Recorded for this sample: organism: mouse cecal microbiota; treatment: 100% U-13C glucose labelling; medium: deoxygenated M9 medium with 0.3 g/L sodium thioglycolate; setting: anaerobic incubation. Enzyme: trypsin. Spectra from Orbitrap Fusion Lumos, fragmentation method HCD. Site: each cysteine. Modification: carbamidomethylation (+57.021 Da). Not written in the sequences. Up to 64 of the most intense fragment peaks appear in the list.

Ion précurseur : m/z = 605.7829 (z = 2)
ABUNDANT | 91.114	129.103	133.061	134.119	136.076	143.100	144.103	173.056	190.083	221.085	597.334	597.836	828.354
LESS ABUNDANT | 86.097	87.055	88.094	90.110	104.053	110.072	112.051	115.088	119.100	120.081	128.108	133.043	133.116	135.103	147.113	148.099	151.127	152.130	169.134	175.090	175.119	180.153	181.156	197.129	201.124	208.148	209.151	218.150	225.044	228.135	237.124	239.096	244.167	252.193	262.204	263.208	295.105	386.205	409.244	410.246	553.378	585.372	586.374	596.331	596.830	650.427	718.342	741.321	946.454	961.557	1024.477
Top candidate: YTDLTDTEPR
Certainty: 0.90
Modified residues: none
Elemental formula: C51H79N13O21
Intensity explained: 11%
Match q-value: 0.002
Neutral mass: 1209.551 Da
Residues the ladder does not order: Y1-T2, D3-L4, T5-P9
Interpreted peaks:
86.097  imm(L/I)
136.076  imm(Y)
175.119  y1
237.124  a2
718.342  y6
946.454  y8